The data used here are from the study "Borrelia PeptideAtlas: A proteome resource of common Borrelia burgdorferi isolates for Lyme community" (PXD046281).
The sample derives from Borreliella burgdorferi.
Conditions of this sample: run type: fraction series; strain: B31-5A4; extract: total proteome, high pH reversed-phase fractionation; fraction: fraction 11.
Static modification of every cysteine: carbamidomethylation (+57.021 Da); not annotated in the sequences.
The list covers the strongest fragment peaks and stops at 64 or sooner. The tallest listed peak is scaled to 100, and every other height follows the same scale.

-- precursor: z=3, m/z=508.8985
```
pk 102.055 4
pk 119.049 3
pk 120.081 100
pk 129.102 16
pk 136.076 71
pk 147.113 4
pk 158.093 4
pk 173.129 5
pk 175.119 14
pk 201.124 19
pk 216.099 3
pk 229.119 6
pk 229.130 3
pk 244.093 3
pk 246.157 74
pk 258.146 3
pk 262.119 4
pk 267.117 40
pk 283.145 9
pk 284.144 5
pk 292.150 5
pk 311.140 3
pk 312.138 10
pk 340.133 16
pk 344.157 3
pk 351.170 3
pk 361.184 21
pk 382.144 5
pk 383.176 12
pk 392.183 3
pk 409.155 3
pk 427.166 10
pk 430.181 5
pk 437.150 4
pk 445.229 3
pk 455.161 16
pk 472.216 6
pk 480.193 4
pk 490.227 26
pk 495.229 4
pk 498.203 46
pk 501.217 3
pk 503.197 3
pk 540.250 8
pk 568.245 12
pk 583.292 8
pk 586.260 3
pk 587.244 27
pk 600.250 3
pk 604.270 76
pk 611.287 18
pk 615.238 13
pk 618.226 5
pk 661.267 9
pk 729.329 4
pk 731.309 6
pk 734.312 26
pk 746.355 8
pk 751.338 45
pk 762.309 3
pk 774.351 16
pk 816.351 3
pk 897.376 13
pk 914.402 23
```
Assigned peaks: no ion series assigned
Candidate sequences: unidentified